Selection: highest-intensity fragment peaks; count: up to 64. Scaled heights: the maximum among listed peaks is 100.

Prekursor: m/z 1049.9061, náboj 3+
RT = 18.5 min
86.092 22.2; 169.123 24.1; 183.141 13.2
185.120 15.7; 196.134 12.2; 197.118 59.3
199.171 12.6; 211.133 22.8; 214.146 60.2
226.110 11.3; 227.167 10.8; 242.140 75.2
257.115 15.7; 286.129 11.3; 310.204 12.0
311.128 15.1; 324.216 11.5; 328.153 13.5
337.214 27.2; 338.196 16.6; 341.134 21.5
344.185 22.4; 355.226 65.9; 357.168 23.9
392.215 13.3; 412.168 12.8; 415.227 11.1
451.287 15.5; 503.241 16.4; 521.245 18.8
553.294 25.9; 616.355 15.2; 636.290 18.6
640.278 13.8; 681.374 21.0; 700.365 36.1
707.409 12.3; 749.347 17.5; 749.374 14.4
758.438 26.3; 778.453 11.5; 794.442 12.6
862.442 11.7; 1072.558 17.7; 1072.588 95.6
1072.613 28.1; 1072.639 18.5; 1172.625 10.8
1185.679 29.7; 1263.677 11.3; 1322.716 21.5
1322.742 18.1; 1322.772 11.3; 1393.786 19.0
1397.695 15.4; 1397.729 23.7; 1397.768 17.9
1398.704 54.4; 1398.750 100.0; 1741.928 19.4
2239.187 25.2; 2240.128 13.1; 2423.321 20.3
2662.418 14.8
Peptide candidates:
1) QILIQQALGSNDPIVYAHLPIILDETSGK isolated at M+1 55%
2) QILIQEALGSNDPIVYAHLPIILDETSGK 20%
3) QILIQEALGSNNPIVYAHLPIILDETSGK isolated at M+1 15%
The fragments do not clearly separate these candidates.
Neutral mass: 3146.696 Da (M+1 peak)
Identified fragments under the best match: {"392.215": "y4", "636.290": "y6", "749.374": "y7", "862.442": "y8", "1072.588": "y10", "1185.679": "y11", "1322.742": "y12", "1393.786": "y13", "2239.187": "y21", "2423.321": "y23", "503.241": "y5-H2O", "2662.418": "y25-NH3", "451.287": "b4-NH3", "707.409": "b6-NH3", "778.453": "b7-NH3", "1263.677": "b12-H2O", "681.374": "internal PIVYAH"}

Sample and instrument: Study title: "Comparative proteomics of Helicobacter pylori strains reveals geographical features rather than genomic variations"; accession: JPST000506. The sample: organism: Helicobacter pylori. The protease here was trypsin.